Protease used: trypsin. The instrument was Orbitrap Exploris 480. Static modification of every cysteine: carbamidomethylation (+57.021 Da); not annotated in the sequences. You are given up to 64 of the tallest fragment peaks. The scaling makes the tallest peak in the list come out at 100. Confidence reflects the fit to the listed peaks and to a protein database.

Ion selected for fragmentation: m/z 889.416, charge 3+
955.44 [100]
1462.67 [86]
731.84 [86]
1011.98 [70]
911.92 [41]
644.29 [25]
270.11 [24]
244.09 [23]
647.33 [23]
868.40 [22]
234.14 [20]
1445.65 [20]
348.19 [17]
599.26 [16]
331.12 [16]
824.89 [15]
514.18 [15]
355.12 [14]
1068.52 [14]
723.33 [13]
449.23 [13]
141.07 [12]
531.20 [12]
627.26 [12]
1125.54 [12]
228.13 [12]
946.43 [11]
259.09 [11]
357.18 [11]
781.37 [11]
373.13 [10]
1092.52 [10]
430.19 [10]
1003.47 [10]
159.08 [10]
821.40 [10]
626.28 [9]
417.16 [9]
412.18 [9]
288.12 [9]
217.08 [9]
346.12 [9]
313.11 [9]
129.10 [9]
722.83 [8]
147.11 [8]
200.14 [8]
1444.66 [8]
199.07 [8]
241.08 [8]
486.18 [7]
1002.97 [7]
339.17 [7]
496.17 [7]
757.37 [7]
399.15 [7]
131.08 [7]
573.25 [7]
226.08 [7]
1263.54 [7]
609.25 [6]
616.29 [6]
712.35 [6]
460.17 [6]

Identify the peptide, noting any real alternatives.
ASEENLLSSSSVPSADRDSSPTTNSK, 0.99

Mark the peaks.
129.10: y1-H2O; 131.08: a2; 141.07: b2-H2O; 147.11: y1; 159.08: b2; 199.07: internal SE-H2O; 200.14: internal NL-CO; 217.08: internal SE; 226.08: internal EN-H2O; 228.13: internal NL; 234.14: y2; 241.08: internal EE-H2O; 244.09: internal EN; 259.09: internal EE; 270.11: b3-H2O; 288.12: b3; 339.17: internal ENL-H2O; 346.12: internal SEE; 348.19: y3; 355.12: internal EEN-H2O; 357.18: internal ENL; 373.13: internal EEN; 399.15: b4-H2O; 417.16: b4; 449.23: y4; 460.17: internal SEEN; 514.18: b5-NH3; 531.20: b5; 616.29: a6; 626.28: b6-H2O; 627.26: b6-NH3; 644.29: b6; 647.33: y6; 722.83: y14-H2O(2+); 723.33: y14-NH3(2+); 731.84: y14(2+); 757.37: b7; 781.37: y15(2+); 821.40: y8; 824.89: y16(2+); 868.40: y17(2+); 911.92: y18(2+); 946.43: y19-H2O(2+); 955.44: y19(2+); 1002.97: y20-H2O(2+); 1003.47: y20-NH3(2+); 1011.98: y20(2+); 1068.52: y21(2+); 1092.52: y10; 1125.54: y22(2+); 1444.66: y14-H2O; 1445.65: y14-NH3; 1462.67: y14

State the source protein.
Eukaryotic translation initiation factor 4E transporter (EIF4ENIF1, Q9NRA8, Homo sapiens), residues 733 to 758.

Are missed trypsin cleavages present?
1 (after R17).